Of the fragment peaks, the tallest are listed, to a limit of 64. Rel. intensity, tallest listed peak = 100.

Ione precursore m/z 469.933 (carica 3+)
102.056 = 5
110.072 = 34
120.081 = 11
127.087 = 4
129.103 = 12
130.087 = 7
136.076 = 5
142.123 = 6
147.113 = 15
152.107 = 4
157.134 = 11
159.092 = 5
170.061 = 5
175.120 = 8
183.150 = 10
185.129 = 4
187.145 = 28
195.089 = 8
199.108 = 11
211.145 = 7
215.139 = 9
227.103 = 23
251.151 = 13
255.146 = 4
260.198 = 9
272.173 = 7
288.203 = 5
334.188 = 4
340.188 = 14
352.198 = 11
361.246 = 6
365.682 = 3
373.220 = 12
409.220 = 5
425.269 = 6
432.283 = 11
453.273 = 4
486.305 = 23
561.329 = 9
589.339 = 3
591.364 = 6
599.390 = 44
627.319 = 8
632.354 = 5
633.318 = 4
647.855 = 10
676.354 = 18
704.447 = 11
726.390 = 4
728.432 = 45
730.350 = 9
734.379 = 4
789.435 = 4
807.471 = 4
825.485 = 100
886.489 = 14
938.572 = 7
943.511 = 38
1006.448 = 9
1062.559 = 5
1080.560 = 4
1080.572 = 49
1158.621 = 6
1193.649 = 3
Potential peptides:
1. ITLHGPLDEATLK	50%
2. LTLHGPLDEATLK	50%
The sequence fits with Ile and with Leu.
Observed mass: 1406.777 Da
Identified fragments for the first candidate: 147.113 y1 +K, 260.198 y2 +L, 361.246 y3 +T, 432.283 y4 +A, 561.329 y5 +E, 676.354 y6 +D, 789.435 y7 +L, 886.489 y8 +P, 943.511 y9 +G, 1080.572 y10 +H, 1193.649 y11 +L, 647.855 y12++ +T, 215.139 b2 +IT, 129.103 y1-H2O, 130.087 y1-NH3, 1062.559 y10-H2O, 187.145 a2, 334.188 int. TLH-H2O, 352.198 int. TLH, 409.220 int. TLHG, 102.056 Imm-E, 110.072 Imm-H

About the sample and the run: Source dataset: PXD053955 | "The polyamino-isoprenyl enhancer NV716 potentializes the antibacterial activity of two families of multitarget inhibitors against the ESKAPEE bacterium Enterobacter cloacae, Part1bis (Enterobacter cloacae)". The sample was obtained from Enterobacter cloacae. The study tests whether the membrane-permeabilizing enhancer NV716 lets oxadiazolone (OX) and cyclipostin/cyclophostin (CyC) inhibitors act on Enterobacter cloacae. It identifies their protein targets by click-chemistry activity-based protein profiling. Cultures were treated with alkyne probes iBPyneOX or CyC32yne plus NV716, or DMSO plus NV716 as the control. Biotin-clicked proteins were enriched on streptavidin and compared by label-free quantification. Sample details: strain: ATCC 23355; material: cell lysate; extract: streptavidin enrichment of click-labelled proteins. Proteolysis was carried out with trypsin. Spectra were acquired on Q Exactive Plus. The peak lists were processed by MaxQuant, which moves fragments of known charge to their 1+ m/z.